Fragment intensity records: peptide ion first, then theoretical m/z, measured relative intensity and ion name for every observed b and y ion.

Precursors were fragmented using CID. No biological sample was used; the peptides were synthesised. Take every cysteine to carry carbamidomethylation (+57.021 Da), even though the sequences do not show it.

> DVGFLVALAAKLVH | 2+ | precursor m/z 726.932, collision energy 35
Masse 255.145 Int. 104 y2
Masse 272.124 Int. 39 b3
Masse 368.229 Int. 65 y3
Masse 419.193 Int. 91 b4
Masse 496.324 Int. 195 y4
Masse 517.840 Int. 130 y10++
Masse 532.277 Int. 234 b5
Masse 543.321 Int. 65 b11++
Masse 567.361 Int. 299 y5
Masse 591.374 Int. 143 y11++
Masse 599.863 Int. 13 b12++
Masse 619.885 Int. 260 y12++
Masse 631.345 Int. 104 b6
Masse 638.398 Int. 455 y6
Masse 669.419 Int. 286 y13++
Masse 702.382 Int. 195 b7
Masse 751.482 Int. 273 y7
Masse 815.466 Int. 286 b8
Masse 822.520 Int. 831 y8
Masse 886.503 Int. 195 b9
Masse 921.588 Int. 480 y9
Masse 957.540 Int. 208 b10
Masse 1034.672 Int. 312 y10
Masse 1085.635 Int. 26 b11
Masse 1181.740 Int. 26 y11
Masse 1198.719 Int. 156 b12
Masse 1297.788 Int. 1000 b13

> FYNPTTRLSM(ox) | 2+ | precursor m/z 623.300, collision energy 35
Masse 253.085 Int. 70 y2
Masse 311.139 Int. 240 b2
Masse 366.169 Int. 30 y3
Masse 411.213 Int. 40 y7++
Masse 425.182 Int. 280 b3
Masse 468.234 Int. 340 y8++
Masse 522.235 Int. 80 b4
Masse 540.777 Int. 30 b9++
Masse 549.766 Int. 50 y9++
Masse 724.330 Int. 60 b6
Masse 821.419 Int. 1000 y7
Masse 880.431 Int. 40 b7
Masse 935.461 Int. 450 y8
Masse 993.515 Int. 140 b8
Masse 1080.547 Int. 110 b9

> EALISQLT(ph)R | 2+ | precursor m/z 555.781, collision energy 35
Masse 175.119 Int. 20 y1
Masse 201.087 Int. 40 b2
Masse 314.171 Int. 110 b3
Masse 356.133 Int. 50 y2
Masse 399.199 Int. 120 y6++
Masse 427.255 Int. 140 b4
Masse 455.742 Int. 90 y7++
Masse 469.217 Int. 90 y3
Masse 491.260 Int. 20 y8++
Masse 514.287 Int. 30 b5
Masse 597.276 Int. 40 y4
Masse 642.346 Int. 10 b6
Masse 684.308 Int. 1000 y5
Masse 755.430 Int. 20 b7
Masse 797.392 Int. 140 y6
Masse 910.476 Int. 50 y7

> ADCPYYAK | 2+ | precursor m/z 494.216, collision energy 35
Masse 187.071 Int. 90 b2
Masse 218.150 Int. 50 y2
Masse 347.102 Int. 330 b3
Masse 381.213 Int. 60 y3
Masse 401.184 Int. 1000 y6++
Masse 458.697 Int. 100 y7++
Masse 544.277 Int. 30 y4
Masse 607.218 Int. 30 b5
Masse 641.329 Int. 740 y5
Masse 770.281 Int. 40 b6
Masse 801.360 Int. 380 y6
Masse 841.319 Int. 40 b7
Masse 916.387 Int. 10 y7

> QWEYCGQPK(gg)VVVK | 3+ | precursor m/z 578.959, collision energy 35
Masse 246.181 Int. 40 y2
Masse 315.145 Int. 30 b2
Masse 345.250 Int. 40 y3
Masse 392.258 Int. 1000 y6++
Masse 444.318 Int. 50 y4
Masse 456.287 Int. 70 y7++
Masse 484.798 Int. 140 y8++
Masse 564.813 Int. 310 y9++
Masse 607.251 Int. 60 b4
Masse 646.280 Int. 670 b9++
Masse 686.456 Int. 50 y5
Masse 695.814 Int. 60 b10++
Masse 710.866 Int. 190 y11++
Masse 745.348 Int. 50 b11++
Masse 767.282 Int. 80 b5
Masse 783.509 Int. 640 y6
Masse 794.882 Int. 20 b12++
Masse 803.906 Int. 80 y12++
Masse 824.303 Int. 40 b6
Masse 911.567 Int. 10 y7
Masse 952.362 Int. 30 b7

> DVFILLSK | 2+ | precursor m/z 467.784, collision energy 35
Masse 215.103 Int. 230 b2
Masse 234.145 Int. 60 y2
Masse 287.202 Int. 20 y5++
Masse 347.229 Int. 80 y3
Masse 360.736 Int. 50 y6++
Masse 362.171 Int. 110 b3
Masse 410.271 Int. 20 y7++
Masse 460.313 Int. 140 y4
Masse 475.255 Int. 40 b4
Masse 573.397 Int. 190 y5
Masse 588.339 Int. 60 b5
Masse 701.423 Int. 70 b6
Masse 720.465 Int. 1000 y6
Masse 788.455 Int. 30 b7

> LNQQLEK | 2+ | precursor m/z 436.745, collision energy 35
Masse 147.113 Int. 235 y1
Masse 228.134 Int. 353 b2
Masse 276.155 Int. 235 y2
Masse 323.182 Int. 59 y5++
Masse 356.193 Int. 88 b3
Masse 380.203 Int. 177 y6++
Masse 389.239 Int. 265 y3
Masse 484.251 Int. 118 b4
Masse 517.298 Int. 294 y4
Masse 597.336 Int. 177 b5
Masse 645.357 Int. 1000 y5
Masse 726.378 Int. 235 b6
Masse 759.400 Int. 353 y6

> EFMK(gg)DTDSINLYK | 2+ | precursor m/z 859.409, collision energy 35
Masse 277.118 Int. 20 b2
Masse 310.176 Int. 200 y2
Masse 408.159 Int. 20 b3
Masse 423.260 Int. 100 y3
Masse 537.303 Int. 380 y4
Masse 650.387 Int. 150 y5
Masse 655.833 Int. 430 y10++
Masse 704.824 Int. 30 b11++
Masse 721.353 Int. 750 y11++
Masse 737.419 Int. 380 y6
Masse 765.324 Int. 70 b5
Masse 786.356 Int. 20 b12++
Masse 794.887 Int. 120 y12++
Masse 852.446 Int. 100 y7
Masse 953.494 Int. 400 y8
Masse 981.398 Int. 100 b7
Masse 1068.521 Int. 1000 y9
Masse 1181.514 Int. 110 b9
Masse 1295.557 Int. 60 b10
Masse 1310.659 Int. 170 y10
Masse 1408.641 Int. 140 b11
Masse 1441.699 Int. 30 y11
Masse 1571.705 Int. 70 b12

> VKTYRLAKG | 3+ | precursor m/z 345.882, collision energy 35
Masse 228.171 Int. 50 b2
Masse 324.695 Int. 10 b5++
Masse 354.214 Int. 30 y6++
Masse 404.737 Int. 1000 y7++
Masse 416.756 Int. 20 b7++
Masse 468.785 Int. 280 y8++
Masse 480.803 Int. 10 b8++

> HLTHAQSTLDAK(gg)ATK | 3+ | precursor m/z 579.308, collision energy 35
Masse 245.132 Int. 120 b4++
Masse 248.160 Int. 100 y2
Masse 251.150 Int. 250 b2
Masse 281.171 Int. 110 y4++
Masse 316.690 Int. 40 y5++
Masse 319.198 Int. 170 y3
Masse 344.680 Int. 810 b6++
Masse 352.198 Int. 60 b3
Masse 374.203 Int. 50 y6++
Masse 388.196 Int. 270 b7++
Masse 430.745 Int. 150 y7++
Masse 438.720 Int. 330 b8++
Masse 481.269 Int. 140 y8++
Masse 489.257 Int. 240 b4
Masse 495.262 Int. 230 b9++
Masse 524.785 Int. 160 y9++
Masse 552.775 Int. 870 b10++
Masse 560.294 Int. 730 b5
Masse 561.336 Int. 800 y4
Masse 588.294 Int. 90 b11++
Masse 624.333 Int. 90 y11++
Masse 632.373 Int. 500 y5
Masse 688.353 Int. 190 b6
Masse 692.863 Int. 70 y12++
Masse 709.363 Int. 200 b12++
Masse 743.386 Int. 310 y13++
Masse 744.881 Int. 280 b13++
Masse 747.400 Int. 1000 y6
Masse 775.385 Int. 70 b7
Masse 795.405 Int. 170 b14++
Masse 799.928 Int. 270 y14++
Masse 860.484 Int. 450 y7
Masse 876.432 Int. 60 b8
Masse 961.531 Int. 190 y8
Masse 989.516 Int. 30 b9
Masse 1048.563 Int. 290 y9
Masse 1104.543 Int. 40 b10
Masse 1175.580 Int. 40 b11
Masse 1176.622 Int. 30 y10

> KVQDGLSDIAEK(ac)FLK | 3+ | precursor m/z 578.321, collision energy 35
Masse 228.171 Int. 10 b2
Masse 260.197 Int. 70 y2
Masse 353.710 Int. 20 y5++
Masse 356.229 Int. 30 b3
Masse 364.701 Int. 20 b7++
Masse 389.229 Int. 210 y6++
Masse 407.265 Int. 130 y3
Masse 422.214 Int. 130 b8++
Masse 445.771 Int. 80 y7++
Masse 471.256 Int. 20 b4
Masse 478.756 Int. 330 b9++
Masse 503.284 Int. 80 y8++
Masse 514.275 Int. 260 b10++
Masse 528.278 Int. 30 b5
Masse 546.800 Int. 100 y9++
Masse 603.342 Int. 20 y10++
Masse 631.853 Int. 20 y11++
Masse 641.362 Int. 90 b6
Masse 663.849 Int. 140 b12++
Masse 689.367 Int. 20 y12++
Masse 706.413 Int. 390 y5
Masse 728.394 Int. 90 b7
Masse 737.383 Int. 290 b13++
Masse 753.396 Int. 30 y13++
Masse 777.451 Int. 670 y6
Masse 793.925 Int. 1000 b14++
Masse 802.930 Int. 30 y14++
Masse 843.421 Int. 320 b8
Masse 890.535 Int. 40 y7
Masse 956.505 Int. 120 b9
Masse 1005.562 Int. 20 y8
Masse 1027.542 Int. 20 b10
Masse 1092.594 Int. 10 y9

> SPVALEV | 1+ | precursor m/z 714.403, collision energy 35
Masse 284.160 Int. 70 b3
Masse 355.198 Int. 210 b4
Masse 431.250 Int. 40 y4
Masse 468.282 Int. 520 b5
Masse 597.324 Int. 1000 b6

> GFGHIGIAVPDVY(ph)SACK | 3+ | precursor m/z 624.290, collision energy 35
Masse 377.206 Int. 10 b8++
Masse 404.159 Int. 10 y6++
Masse 426.740 Int. 110 b9++
Masse 475.266 Int. 20 b10++
Masse 510.199 Int. 1000 y8++
Masse 532.780 Int. 10 b11++
Masse 559.733 Int. 50 y9++
Masse 582.314 Int. 40 b12++
Masse 595.252 Int. 20 y10++
Masse 682.367 Int. 10 b7
Masse 708.242 Int. 30 y5
Masse 753.404 Int. 60 b8
Masse 807.311 Int. 10 y6
Masse 852.473 Int. 440 b9
Masse 862.879 Int. 20 b16++
Masse 922.338 Int. 10 y7
Masse 1019.390 Int. 150 y8

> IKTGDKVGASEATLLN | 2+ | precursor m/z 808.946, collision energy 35
Masse 242.186 Int. 20 b2
Masse 246.145 Int. 20 y2
Masse 343.234 Int. 10 b3
Masse 359.229 Int. 10 y3
Masse 460.277 Int. 20 y4
Masse 515.282 Int. 70 b5
Masse 531.314 Int. 10 y5
Masse 579.312 Int. 30 b12++
Masse 629.836 Int. 80 b13++
Masse 643.377 Int. 80 b6
Masse 660.356 Int. 20 y6
Masse 686.378 Int. 540 b14++
Masse 688.357 Int. 20 y14++
Masse 742.446 Int. 1000 b7
Masse 747.388 Int. 30 y7
Masse 752.404 Int. 30 y15++
Masse 799.467 Int. 90 b8
Masse 870.504 Int. 130 b9
Masse 875.447 Int. 30 y9
Masse 957.536 Int. 70 b10
Masse 974.515 Int. 70 y10
Masse 1086.579 Int. 90 b11
Masse 1102.610 Int. 80 y11
Masse 1157.616 Int. 100 b12
Masse 1258.664 Int. 90 b13
Masse 1274.659 Int. 20 y13
Masse 1371.748 Int. 90 b14
Masse 1375.706 Int. 100 y14